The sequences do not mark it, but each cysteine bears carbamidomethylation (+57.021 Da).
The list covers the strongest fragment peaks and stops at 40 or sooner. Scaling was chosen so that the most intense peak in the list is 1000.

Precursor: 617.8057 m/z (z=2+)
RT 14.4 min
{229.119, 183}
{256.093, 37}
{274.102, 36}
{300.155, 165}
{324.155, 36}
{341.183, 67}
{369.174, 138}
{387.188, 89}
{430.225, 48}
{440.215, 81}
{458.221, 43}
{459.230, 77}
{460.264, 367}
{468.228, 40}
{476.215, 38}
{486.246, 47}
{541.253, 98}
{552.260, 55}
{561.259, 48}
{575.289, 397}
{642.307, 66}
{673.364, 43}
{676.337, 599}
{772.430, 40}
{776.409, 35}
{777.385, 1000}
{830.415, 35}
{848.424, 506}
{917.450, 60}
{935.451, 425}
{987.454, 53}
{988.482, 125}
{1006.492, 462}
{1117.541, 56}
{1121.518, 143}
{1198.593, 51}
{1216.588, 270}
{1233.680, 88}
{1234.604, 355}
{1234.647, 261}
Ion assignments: 229.119: b2, 256.093: int(DAS-H2O), 274.102: int(DAS), 300.155: b3, 369.174: b4-H2O, 387.188: b4, 430.225: a5, 440.215: b5-H2O, 458.221: b5, 459.230: y8-H2O++, 460.264: y3, 468.228: y8++, 541.253: b6-H2O, 552.260: y10-H2O++, 561.259: y10++, 575.289: y4, 642.307: b7-H2O, 676.337: y5, 777.385: y6, 830.415: y7-H2O, 848.424: y7, 917.450: y8-H2O, 935.451: y8, 988.482: y9-H2O, 1006.492: y9, 1121.518: y10, 1234.604: prec
Best hit: LDASATTN[Deamidated]WVR (99%)
Calculated mass: 1233.5990 Da
Explained intensity: 84%
Cleavages seen: 8 of 10
Measured neutral mass: 1233.597 Da
Order not fixed by the main ion series: W9-R11

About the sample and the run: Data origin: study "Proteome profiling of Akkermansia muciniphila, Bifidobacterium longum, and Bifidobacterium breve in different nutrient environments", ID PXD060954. In terms of species, the sample is from Akkermansia muciniphila ATCC BAA-835. Recorded for this sample: strain: ATCC BAA-835; treatment: monoculture; medium: BHI base medium; material: cell pellet; time: 24 h. The proteins were cleaved with trypsin. Mass spectrometer used: timsTOF Pro.